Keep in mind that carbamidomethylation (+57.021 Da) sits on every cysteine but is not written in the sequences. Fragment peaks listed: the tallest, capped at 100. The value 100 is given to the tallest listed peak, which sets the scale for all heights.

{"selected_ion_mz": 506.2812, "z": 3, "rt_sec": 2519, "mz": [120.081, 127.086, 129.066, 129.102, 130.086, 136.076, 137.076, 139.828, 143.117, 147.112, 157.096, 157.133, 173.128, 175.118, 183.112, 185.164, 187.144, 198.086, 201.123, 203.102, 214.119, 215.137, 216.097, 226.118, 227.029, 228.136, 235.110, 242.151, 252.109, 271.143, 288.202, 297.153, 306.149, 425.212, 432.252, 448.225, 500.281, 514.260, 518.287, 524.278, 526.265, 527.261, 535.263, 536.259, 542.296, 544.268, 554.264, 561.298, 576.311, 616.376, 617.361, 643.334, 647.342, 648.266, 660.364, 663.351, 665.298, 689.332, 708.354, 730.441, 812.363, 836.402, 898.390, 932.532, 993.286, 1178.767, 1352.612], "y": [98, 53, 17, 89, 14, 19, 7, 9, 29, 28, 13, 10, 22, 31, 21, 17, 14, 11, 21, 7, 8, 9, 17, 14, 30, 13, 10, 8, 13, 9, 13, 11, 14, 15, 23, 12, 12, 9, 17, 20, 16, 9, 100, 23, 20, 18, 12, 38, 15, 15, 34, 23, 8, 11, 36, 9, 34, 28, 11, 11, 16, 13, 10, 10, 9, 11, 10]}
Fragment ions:
- y1-H2O, 129.102
- y4, 561.298
- y5, 660.364
- y1, 147.112
- y3, 432.252
- b7, 643.334
- b6, 542.296
- b6-H2O, 524.278
- y4-NH3, 544.268
- b2, 129.066
- b5-H2O, 425.212
- y1-NH3, 130.086
- b3, 228.136
- p-H2O+++, 500.281
- int(VENK[Carbamyl]), 514.260
Match: AGVNTVTTLVENK[Carbamyl]K
Conf.: 0.90
Mods: carbamylation on K13
Elemental formula: C64H113N19O23
Calculated monoisotopic mass: 1515.8257 Da
Error: -2.6 ppm
Backbone bonds with an ion: 8 of 13
Taxon: Homo sapiens

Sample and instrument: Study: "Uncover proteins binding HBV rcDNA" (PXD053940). Species of origin: Homo sapiens. Sample details: strain: HepG2-NTCP-K7; material: cell extract; time: 5 min; extract: streptavidin bead pull-down, urea elution. Digestion protease: trypsin. Run on Orbitrap Exploris 480, fragmented with HCD.